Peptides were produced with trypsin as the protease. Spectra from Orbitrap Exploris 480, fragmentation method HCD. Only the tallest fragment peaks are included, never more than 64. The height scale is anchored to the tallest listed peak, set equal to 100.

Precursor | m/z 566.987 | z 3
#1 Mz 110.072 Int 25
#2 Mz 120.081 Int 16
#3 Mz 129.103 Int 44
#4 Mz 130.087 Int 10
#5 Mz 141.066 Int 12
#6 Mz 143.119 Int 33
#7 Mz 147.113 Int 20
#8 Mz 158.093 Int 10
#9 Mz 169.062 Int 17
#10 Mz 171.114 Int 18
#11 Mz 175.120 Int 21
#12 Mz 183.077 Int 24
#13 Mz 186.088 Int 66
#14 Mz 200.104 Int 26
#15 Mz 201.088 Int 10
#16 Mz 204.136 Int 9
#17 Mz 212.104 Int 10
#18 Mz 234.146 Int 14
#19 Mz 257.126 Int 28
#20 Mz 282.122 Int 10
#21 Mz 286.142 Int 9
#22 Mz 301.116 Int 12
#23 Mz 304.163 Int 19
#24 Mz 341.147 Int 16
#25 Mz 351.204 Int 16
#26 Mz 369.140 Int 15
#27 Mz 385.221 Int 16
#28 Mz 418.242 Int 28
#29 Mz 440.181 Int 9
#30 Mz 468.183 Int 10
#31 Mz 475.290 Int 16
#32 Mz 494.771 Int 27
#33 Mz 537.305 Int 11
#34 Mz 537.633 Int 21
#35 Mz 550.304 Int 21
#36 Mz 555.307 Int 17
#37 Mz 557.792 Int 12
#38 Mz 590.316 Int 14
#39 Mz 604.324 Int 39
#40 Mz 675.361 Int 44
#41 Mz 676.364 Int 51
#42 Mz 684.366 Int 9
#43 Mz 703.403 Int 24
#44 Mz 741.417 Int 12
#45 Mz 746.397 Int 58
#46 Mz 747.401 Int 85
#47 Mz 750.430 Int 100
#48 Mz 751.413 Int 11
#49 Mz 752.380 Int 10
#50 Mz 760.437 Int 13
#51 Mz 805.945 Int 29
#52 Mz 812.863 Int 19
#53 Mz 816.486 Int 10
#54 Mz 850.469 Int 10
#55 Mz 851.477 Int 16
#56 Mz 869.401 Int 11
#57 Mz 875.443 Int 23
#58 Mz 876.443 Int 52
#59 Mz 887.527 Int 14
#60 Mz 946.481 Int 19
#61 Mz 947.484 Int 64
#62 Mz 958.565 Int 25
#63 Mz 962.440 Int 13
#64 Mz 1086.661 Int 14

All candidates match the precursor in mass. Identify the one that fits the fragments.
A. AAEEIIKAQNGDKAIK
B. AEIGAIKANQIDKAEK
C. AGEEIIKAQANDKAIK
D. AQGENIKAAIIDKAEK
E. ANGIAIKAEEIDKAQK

Answer: D (AQGENIKAAIIDKAEK). Matches (b and y ions) = 1 for A, 6 for B, 2 for C, 11 for D and 2 for E.

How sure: secure
Labelled peaks:
- 129.103: y1-H2O+
- 130.087: y1-NH3+
- 147.113: y1+
- 183.077: b2-NH3+
- 200.104: b2+
- 257.126: b3+
- 301.116: GEN internal
- 369.140: b4-NH3+
- 475.290: y4+
- 590.316: y5+
- 604.324: b12-NH3++
- 703.403: y6+
- 741.417: y14-H2O++
- 750.430: y14++
- 805.945: y15-NH3++
- 816.486: y7+
- 887.527: y8+
- 958.565: y9+
- 1086.661: y10+
Looks chimeric with: ANAEAAWTAAR, 2+, precursor 566.28. Ions: y1+ 175.120, b2+ 186.088, y4+ 418.242, y6+ 675.361, y7+ 746.397, y8+ 875.443, y9+ 946.481